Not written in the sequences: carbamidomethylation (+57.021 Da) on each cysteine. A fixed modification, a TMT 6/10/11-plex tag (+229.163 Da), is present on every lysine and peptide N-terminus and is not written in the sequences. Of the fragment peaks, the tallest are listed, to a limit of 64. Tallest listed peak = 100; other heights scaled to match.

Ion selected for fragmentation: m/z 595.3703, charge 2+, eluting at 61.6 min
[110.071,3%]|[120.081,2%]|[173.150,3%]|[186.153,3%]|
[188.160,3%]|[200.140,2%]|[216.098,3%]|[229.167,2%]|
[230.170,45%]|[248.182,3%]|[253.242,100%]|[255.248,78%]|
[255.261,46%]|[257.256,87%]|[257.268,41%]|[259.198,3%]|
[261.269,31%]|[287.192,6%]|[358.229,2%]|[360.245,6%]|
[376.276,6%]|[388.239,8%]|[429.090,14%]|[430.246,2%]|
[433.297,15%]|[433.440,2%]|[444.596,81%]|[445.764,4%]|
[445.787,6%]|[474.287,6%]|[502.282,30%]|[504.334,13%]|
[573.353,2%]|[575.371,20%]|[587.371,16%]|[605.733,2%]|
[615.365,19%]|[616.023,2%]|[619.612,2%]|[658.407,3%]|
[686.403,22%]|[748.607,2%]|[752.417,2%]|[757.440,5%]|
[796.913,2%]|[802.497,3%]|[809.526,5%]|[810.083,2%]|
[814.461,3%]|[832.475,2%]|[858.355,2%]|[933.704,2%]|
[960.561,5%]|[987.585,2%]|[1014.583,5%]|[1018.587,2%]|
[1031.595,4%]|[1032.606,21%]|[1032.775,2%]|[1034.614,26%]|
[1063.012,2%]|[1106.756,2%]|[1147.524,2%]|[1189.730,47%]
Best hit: GTNIAAGK
Probability: 0.99
Modified residues: only the fixed ones
Formula: C46[13C]8H94N12[15N]2O15
Calculated mass: 1188.7232 Da
Error: +2.4 ppm
Share of listed intensity explained: 31%
Cleavages seen: 7 of 7
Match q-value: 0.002
Observed mass: 1188.726 Da
Specificity: one end was not made by the enzyme
Order not shown by the fragments: none
Annotation: 376.276 y(1); 433.297 y(2); 504.334 y(3); 575.371 y(4); 802.497 y(6); 287.192 b(1); 388.239 b(2); 502.282 b(3); 615.365 b(4); 686.403 b(5); 757.440 b(6); 814.461 b(7); 259.198 a(1); 360.245 a(2); 474.287 a(3); 587.371 a(4); 658.407 a(5); 1189.730 precursor; 230.170 tag ion

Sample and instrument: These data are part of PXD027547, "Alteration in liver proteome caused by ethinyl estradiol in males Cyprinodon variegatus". The analysed material came from Cyprinodon variegatus. Experimental condition: run type: fraction series; material: liver; sex: male; TMT mix: 5 ethinyl estradiol 100 ng/L pools and 5 solvent control (DMSO) pools; time: 7 days exposure. The proteins underwent trypsin digestion. For these measurements the instrument was LTQ Orbitrap Elite.